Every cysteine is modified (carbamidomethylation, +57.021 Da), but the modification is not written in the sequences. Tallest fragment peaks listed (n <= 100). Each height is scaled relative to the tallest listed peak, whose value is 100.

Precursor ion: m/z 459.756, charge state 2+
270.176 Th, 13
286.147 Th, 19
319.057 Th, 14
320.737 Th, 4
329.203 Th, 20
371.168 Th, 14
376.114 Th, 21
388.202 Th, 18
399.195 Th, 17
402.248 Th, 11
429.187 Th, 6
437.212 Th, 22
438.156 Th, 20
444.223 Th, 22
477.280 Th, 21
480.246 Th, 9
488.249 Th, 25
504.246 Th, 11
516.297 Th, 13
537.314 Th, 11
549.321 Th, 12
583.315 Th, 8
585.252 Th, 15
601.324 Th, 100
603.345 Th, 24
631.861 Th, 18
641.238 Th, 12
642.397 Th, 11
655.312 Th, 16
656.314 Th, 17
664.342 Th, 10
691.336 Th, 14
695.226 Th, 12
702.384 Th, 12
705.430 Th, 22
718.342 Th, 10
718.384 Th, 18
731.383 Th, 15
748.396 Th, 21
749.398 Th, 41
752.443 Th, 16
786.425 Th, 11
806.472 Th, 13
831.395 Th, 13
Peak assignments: 601.324 y5, 488.249 y4, 748.396 y6, 731.383 y6-NH3, 583.315 y5-H2O
Potential peptides:
- GLFLTPDR	fairly confident
Modified residues: none | Elemental formula: C42H67N11O12 | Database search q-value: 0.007 | Species: Caulobacter vibrioides

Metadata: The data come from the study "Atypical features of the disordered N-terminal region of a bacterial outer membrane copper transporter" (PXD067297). Sample origin: Caulobacter vibrioides NA1000. Conditions of this sample: strain: NA1000; medium: PYE. Enzymatic digestion was performed using trypsin. MS/MS acquired on timsTOF Pro.